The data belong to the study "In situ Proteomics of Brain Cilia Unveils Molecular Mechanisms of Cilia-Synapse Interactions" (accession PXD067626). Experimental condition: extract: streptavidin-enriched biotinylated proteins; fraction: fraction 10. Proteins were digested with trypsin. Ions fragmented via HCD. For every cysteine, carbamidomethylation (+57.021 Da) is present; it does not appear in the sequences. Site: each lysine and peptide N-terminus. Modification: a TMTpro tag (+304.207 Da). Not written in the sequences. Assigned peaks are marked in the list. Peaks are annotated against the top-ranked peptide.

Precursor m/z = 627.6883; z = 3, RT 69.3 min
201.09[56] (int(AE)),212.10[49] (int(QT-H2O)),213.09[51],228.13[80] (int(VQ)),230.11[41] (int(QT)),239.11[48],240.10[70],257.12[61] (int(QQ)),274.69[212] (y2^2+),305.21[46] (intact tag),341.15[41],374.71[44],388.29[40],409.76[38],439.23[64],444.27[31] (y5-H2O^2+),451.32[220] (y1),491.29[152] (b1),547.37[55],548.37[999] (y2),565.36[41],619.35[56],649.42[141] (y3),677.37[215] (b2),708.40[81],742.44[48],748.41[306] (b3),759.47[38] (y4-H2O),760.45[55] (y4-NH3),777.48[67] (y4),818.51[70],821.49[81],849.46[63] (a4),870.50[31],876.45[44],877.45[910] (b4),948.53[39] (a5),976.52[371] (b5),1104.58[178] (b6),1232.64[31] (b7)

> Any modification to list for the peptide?
The answer is no.

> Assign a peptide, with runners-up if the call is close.
WWAEVQQTPK
Conf.: 99%
Not ruled out: n/a

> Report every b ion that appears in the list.
b1, b2, b3, b4, b5, b6 and b7.

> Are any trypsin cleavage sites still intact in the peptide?
No, none.